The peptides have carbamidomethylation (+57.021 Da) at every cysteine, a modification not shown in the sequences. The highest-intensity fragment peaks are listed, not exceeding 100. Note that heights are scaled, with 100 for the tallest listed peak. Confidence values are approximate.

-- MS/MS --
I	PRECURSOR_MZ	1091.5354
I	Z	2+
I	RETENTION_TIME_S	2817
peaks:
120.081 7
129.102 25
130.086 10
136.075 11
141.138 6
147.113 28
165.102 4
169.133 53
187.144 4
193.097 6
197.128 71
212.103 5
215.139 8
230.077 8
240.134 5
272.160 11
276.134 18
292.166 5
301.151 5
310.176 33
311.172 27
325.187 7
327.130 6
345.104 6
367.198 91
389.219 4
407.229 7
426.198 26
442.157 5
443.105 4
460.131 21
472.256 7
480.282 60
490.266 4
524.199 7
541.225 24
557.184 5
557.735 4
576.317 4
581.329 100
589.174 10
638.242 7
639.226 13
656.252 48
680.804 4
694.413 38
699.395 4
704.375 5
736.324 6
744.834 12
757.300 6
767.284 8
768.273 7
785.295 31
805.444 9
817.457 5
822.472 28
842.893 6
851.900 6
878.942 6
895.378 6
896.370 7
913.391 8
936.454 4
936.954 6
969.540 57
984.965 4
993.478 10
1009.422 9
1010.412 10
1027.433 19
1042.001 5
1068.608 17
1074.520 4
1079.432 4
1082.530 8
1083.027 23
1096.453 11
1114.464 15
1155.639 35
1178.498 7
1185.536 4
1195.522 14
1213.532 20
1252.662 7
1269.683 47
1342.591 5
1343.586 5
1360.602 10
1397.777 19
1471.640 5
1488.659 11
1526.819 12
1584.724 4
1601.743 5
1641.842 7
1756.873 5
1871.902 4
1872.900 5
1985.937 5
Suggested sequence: no reliable match

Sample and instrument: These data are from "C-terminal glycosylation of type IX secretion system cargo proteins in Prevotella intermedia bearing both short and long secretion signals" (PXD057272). The sample analysed here came from Prevotella intermedia ATCC 25611 = DSM 20706. Recorded for this sample: strain: ATCC 25611; medium: brain-heart infusion and tryptic soy broth with hemin, vitamin K and cysteine; time: 24 h growth. Digestion: trypsin. The measurements used Orbitrap Fusion Lumos as the mass spectrometer and HCD for fragmentation.